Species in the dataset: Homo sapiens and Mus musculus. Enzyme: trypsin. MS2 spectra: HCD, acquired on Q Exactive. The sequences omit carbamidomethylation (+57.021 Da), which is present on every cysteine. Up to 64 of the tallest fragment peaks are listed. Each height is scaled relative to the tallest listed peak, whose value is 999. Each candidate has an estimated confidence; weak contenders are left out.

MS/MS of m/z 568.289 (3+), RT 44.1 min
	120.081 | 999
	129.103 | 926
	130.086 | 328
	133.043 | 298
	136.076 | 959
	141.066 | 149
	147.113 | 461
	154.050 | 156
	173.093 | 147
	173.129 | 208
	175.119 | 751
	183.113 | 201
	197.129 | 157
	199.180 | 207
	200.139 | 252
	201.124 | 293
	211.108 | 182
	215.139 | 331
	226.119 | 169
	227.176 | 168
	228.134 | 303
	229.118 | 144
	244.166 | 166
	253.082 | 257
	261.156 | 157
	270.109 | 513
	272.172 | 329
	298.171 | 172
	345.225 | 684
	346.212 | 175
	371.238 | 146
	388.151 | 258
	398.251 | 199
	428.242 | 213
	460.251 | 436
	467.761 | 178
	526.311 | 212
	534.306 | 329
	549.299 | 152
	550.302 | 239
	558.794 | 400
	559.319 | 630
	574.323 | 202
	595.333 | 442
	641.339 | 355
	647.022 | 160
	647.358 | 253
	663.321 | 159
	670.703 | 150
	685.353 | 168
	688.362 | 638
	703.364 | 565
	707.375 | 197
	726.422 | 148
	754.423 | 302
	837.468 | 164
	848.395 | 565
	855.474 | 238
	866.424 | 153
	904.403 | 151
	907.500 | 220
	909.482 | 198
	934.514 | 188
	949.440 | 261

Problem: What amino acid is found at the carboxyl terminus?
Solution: That is arginine (R).

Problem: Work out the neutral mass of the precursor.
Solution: 1701.845 Da, found by subtracting 1.00728 from the m/z and multiplying the difference by 3.

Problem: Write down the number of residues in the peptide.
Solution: 14 residues.

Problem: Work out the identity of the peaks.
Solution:
175.12 → y1 +R
345.23 → y3 +GL
460.25 → y4 +D
559.32 → y5 +V
688.36 → y6 +E
848.40 → y7 +C
949.44 → y8 +T
398.25 → b3 +RQI
526.31 → b4 +Q
641.34 → b5 +S(+27.99)
754.42 → b6 +L
855.47 → b7 +T
428.24 → b7^2
837.47 → b7-H2O
726.42 → a6
133.04 → immonium C(cam)

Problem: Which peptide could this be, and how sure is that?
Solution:
1) RQIQS(+27.99)LTCEVDGLR - good, 90%

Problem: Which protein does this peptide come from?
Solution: Peripherin (PRPH, P41219, Homo sapiens), residues 317 to 330; number of other genes with the same peptide: 1.